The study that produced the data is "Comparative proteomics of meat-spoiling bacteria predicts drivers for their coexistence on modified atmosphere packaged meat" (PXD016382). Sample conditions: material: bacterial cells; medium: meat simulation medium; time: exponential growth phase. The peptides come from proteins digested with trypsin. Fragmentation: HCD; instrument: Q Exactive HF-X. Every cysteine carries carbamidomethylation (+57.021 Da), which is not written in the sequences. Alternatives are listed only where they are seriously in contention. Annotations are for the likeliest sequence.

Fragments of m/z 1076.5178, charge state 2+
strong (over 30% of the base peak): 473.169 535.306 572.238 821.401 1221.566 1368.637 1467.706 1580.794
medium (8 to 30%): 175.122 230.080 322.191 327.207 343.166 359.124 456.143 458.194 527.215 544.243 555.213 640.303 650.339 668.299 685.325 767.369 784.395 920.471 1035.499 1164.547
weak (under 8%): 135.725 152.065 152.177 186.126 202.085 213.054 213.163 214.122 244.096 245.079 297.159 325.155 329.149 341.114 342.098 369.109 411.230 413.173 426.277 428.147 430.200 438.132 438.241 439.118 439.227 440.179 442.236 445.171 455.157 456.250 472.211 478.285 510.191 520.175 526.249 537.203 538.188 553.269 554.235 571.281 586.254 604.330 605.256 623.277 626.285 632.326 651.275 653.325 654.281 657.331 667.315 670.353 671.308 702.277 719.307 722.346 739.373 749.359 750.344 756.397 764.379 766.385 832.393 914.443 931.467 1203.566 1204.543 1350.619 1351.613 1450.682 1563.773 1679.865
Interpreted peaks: 175.122 (y(1) +R), 322.191 (y(2) +F), 478.285 (y(4) +GV), 535.306 (y(5) +G), 650.339 (y(6) +N(deam)), 764.379 (y(7) +N), 821.401 (y(8) +G), 920.471 (y(9) +V), 1035.499 (y(10) +D), 1164.547 (y(11) +E), 1221.566 (y(12) +G), 1368.637 (y(13) +F), 1467.706 (y(14) +V), 1580.794 (y(15) +L), 1679.865 (y(16) +V), 230.080 (b(2) +ND), 359.124 (b(3) +E), 473.169 (b(4) +N), 572.238 (b(5) +V), 685.325 (b(6) +L), 784.395 (b(7) +V), 931.467 (b(8) +F), 1203.566 (y(12)-H2O), 1204.543 (y(12)-NH3), 1350.619 (y(13)-H2O), 1351.613 (y(13)-NH3), 1450.682 (y(14)-NH3), 1563.773 (y(15)-NH3), 213.054 (b(2)-NH3), 341.114 (b(3)-H2O), 342.098 (b(3)-NH3), 455.157 (b(4)-H2O), 456.143 (b(4)-NH3), 555.213 (b(5)-NH3), 667.315 (b(6)-H2O), 668.299 (b(6)-NH3), 766.385 (b(7)-H2O), 767.369 (b(7)-NH3), 914.443 (b(8)-NH3), 202.085 (a(2)), 445.171 (a(4)), 544.243 (a(5)), 657.331 (a(6)), 756.397 (a(7)), 186.126 (int NV-CO), 213.163 (int VL), 214.122 (int NV), 244.096 (int EN), 245.079 (int DE), 325.155 (int ENV-H2O), 327.207 (int NVL), 329.149 (int N(deam)GGV), 343.166 (int ENV), 426.277 (int NVLV), 456.250 (int ENVL), 458.194 (int DENV)
ID: NDENVLVFGEDVGNN(deam)GGVFR
P(correct): 98%
PTMs: deamidation on N15
Elemental formula: C92H138N26O34
Theoretical neutral mass: 2150.9869 Da
Bond coverage: 17 of 19
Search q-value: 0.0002
Protein's organism: Brochothrix thermosphacta
Measured neutral mass: 2151.021 Da
Residues whose order the peaks leave open: N1-D2, G17-V18